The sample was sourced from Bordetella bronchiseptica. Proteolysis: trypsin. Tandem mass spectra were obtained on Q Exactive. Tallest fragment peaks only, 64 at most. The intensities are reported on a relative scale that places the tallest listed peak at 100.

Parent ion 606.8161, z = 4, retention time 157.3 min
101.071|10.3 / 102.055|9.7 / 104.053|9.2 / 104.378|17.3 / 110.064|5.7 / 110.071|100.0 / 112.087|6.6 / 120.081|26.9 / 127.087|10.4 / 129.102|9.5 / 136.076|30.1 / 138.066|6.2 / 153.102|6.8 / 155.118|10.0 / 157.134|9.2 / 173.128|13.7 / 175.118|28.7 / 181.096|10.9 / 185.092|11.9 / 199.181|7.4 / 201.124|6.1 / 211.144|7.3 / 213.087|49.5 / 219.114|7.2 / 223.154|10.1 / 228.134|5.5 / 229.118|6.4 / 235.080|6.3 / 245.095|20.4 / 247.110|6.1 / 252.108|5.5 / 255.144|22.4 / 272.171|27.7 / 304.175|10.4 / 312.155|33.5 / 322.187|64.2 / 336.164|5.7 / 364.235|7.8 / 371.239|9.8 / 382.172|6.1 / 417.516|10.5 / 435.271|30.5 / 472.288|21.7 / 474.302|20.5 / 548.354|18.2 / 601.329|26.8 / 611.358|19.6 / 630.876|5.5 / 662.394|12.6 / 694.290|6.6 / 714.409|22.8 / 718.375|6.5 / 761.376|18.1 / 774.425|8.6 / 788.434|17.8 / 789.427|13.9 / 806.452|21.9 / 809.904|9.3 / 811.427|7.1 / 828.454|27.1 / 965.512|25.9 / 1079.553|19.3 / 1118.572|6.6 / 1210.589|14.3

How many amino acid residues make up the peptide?
Length: 22 residues.

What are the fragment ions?
- 175.12: y1 +R
- 272.17: y2 +P
- 371.24: y3 +V
- 472.29: y4 +T
- 601.33: y5 +E
- 714.41: y6 +L
- 828.45: y7 +N
- 965.51: y8 +H
- 1079.55: y9 +N
- 1210.59: y10 +M
- 761.38: y13^2 +PDV
- 809.90: y14^2 +P
- 322.19: b3 +ALH
- 435.27: b4 +I
- 548.35: b5 +L
- 662.39: b6 +N
- 806.45: b8 +SG
- 255.14: y2-NH3
- 228.13: y4-NH3^2
- 811.43: y7-NH3
- 304.18: b3-H2O
- 788.43: b8-H2O
- 789.43: b8-NH3
- 157.13: a2
- 173.13: TV-CO internal
- 185.09: PD-CO internal
- 201.12: TV internal
- 213.09: PD internal
- 252.11: NH internal
- 312.16: PDV internal
- 364.24: LHI internal
- 102.06: imm E
- 104.05: imm M
- 110.07: imm H
- 112.09: imm R-NH3

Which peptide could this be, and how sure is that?
ALHILNSGPPDVMNHNLETVPR
Reliability: 99%
Alternatives: none

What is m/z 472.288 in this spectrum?
The annotation at m/z 472.288 is y4, which stands for the last 4 residues (TVPR), charge 1+.

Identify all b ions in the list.
b3, b4, b5, b6 and b8.

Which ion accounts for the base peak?
It is imm H at m/z 110.071: the immonium ion of histidine.